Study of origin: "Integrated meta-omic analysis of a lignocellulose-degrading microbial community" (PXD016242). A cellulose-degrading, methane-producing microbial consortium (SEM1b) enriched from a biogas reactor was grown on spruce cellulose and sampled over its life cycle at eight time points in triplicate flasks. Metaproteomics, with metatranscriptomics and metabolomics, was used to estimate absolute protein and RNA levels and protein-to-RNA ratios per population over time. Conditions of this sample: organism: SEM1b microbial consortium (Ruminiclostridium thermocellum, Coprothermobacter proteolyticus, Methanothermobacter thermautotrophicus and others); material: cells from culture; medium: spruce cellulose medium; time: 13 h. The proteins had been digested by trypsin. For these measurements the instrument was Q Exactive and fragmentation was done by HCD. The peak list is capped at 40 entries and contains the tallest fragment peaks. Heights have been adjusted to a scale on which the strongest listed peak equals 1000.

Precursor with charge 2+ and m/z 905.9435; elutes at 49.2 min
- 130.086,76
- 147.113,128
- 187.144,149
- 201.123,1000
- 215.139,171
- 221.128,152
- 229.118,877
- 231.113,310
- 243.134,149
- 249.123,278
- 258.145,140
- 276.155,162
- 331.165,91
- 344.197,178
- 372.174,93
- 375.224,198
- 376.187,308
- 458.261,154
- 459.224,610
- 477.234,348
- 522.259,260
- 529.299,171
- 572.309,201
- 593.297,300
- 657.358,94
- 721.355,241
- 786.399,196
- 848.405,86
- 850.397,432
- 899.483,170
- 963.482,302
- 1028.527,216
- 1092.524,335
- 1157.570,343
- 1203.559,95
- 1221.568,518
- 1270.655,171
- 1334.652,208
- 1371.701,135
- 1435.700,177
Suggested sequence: DIFTLEELEQAM[Oxidation]VEK, confident, 99%
Intensity explained: 97%
Bond coverage: 13 of 14
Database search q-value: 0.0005
Protein's organism: Coprothermobacter proteolyticus
Fragment annotation: {"y1-NH3": 130.086, "y1": 147.113, "int TL-CO": 187.144, "a2": 201.123, "int TL": 215.139, "int FT-CO": 221.128, "b2": 229.118, "int FT-H2O": 231.113, "int LE": 243.134, "int FT": 249.123, "y2-H2O": 258.145, "y2": 276.155, "int LEE": 372.174, "y3": 375.224, "b3": 376.187, "y4-CH4SO": 458.261, "b4-H2O": 459.224, "b4": 477.234, "y4": 522.259, "y5-CH4SO": 529.299, "b5-H2O": 572.309, "y5": 593.297, "y6-CH4SO": 657.358, "y6": 721.355, "y7-CH4SO": 786.399, "b7": 848.405, "y7": 850.397, "y8-CH4SO": 899.483, "y8": 963.482, "y9-CH4SO": 1028.527, "y9": 1092.524, "y10-CH4SO": 1157.570, "y10-H2O": 1203.559, "y10": 1221.568, "y11-CH4SO": 1270.655, "y11": 1334.652, "y12-CH4SO": 1371.701, "y12": 1435.700}